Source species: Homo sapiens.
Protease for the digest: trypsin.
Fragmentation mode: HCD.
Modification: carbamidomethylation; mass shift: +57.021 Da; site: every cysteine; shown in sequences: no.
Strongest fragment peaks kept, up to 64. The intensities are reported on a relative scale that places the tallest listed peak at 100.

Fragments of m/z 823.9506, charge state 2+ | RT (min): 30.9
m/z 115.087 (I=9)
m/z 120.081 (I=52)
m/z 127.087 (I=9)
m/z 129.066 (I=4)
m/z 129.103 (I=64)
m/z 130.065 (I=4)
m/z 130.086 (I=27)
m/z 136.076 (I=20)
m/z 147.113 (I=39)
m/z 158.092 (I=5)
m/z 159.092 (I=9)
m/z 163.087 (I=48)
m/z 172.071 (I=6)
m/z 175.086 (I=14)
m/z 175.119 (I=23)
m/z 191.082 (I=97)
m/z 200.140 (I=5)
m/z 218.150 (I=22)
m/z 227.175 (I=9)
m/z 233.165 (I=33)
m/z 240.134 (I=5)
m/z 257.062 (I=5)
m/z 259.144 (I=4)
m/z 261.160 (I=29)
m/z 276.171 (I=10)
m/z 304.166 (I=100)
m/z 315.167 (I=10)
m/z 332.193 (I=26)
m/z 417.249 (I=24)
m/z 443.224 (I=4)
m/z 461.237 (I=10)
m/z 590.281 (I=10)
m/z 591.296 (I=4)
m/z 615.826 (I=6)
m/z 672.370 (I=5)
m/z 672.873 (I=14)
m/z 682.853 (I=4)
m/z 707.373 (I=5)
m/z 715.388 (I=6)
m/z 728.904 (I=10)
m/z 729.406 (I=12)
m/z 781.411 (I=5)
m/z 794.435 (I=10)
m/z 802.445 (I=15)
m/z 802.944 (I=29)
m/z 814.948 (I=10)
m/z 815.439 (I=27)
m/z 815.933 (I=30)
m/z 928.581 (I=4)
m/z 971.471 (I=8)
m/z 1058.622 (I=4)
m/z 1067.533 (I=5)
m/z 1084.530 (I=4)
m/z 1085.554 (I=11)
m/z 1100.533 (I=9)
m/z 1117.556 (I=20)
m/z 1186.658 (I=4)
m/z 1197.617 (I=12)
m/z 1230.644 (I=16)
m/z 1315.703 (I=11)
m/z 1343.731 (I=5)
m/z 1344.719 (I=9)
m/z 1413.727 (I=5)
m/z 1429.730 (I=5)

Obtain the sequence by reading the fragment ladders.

Neutral mass 1645.887 Da (precursor m/z 823.9506, 2+).

y ladder from the C-terminus, baseline water + proton = 19.018:
y1 147.113: +128.095 = K
y2 218.150: +71.037 = A
y3 332.193: +114.043 = N
y4 461.237: +129.044 = E
y5 590.281: +129.044 = E
y 1117.556: +527.275 = unidentified residues
y 1230.644: +113.088 = L/I
y 1343.731: +113.087 = L/I
Delta (MH+ - last y): 303.16 = tentatively F + R, order unknown

Here is the b series, read from the N-terminus and starting from a proton (1.007):
b1 191.082: +190.075 = F with the terminal +43.01
b2 304.166: +113.084 = L/I
b3 417.249: +113.083 = L/I
b 928.581: +511.332 = unidentified residues
b 1186.658: +258.077 = a mass that would fit E + E
b 1315.703: +129.045 = E
Gap between the last b ion and the whole peptide (MH+, less water): 313.18 = unidentified residues

Between the cleavages of b 928.581 and y 1117.556, by the precursor mass: 398.24 = unidentified residues
Between the cleavages of b 928.581 and y 590.281, by the precursor mass: 129.04 = E

So far the sequence reads (carb)-FLLL<398.24>EEENAK, with masses in place of the unread parts. Each L may be isoleucine.

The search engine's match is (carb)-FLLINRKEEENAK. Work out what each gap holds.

398.24 Da is NRK, whose residues add up to 398.239.
The peptide's calculated mass is 1645.879 Da.

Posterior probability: 99%
Identified fragments:
m/z 304.166: b2
m/z 191.082: b1
m/z 129.103: y1-H2O
m/z 120.081: imm(F)
m/z 163.087: a1
m/z 147.113: y1
m/z 130.086: y1-NH3
m/z 815.439: precursor-NH3^2+
m/z 332.193: y3
m/z 417.249: b3
m/z 218.150: y2
m/z 1117.556: y9
m/z 1230.644: y10
m/z 729.406: y12^2+ 13C
m/z 1315.703: b10
m/z 728.904: y12^2+
m/z 461.237: y4
m/z 590.281: y5
m/z 315.167: y3-NH3
m/z 276.171: a2
m/z 814.948: precursor-H2O^2+
m/z 1100.533: y9-NH3
m/z 227.175: int(LL)
m/z 615.826: y10^2+
m/z 1343.731: y11
m/z 200.140: y2-H2O
m/z 672.370: y11^2+
m/z 928.581: b7
m/z 443.224: y4-H2O
m/z 1186.658: b9